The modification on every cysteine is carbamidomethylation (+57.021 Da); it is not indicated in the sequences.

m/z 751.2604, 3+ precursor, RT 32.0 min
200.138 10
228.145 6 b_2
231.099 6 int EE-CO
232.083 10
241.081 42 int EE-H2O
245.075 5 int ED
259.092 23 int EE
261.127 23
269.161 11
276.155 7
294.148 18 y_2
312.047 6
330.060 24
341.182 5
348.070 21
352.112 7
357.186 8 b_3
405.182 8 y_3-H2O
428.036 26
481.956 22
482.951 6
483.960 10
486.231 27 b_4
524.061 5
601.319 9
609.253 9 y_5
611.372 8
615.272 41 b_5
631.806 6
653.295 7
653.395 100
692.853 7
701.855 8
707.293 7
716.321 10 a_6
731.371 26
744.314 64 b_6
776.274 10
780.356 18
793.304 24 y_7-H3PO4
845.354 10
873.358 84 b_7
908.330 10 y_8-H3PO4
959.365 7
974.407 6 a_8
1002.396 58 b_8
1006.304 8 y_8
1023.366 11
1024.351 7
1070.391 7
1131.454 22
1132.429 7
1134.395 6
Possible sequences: {"RAEEEEEEEDDDS[Phospho]GEEM[Oxidation]K": "99%"}
Molecular formula: C82H127N22O48PS
Monoisotopic mass: 2250.7631 Da
Precursor error: -1.7 ppm
Bonds covered: 10 of 17
Stretches of unproven order: R1-A2, E9-D10, D11-S13, G14-E16, M17-K18

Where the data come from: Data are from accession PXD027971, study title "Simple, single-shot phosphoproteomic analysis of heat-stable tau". Species listed for the study: Macaca mulatta and Rattus norvegicus. Sample conditions: material: dorsolateral prefrontal cortex; time: 19.5 years of age; age group: aged, low tau phosphorylation; extract: heat-stable fraction, TiO2 phosphopeptide enrichment. Cleaved with trypsin. Data acquired on Q Exactive.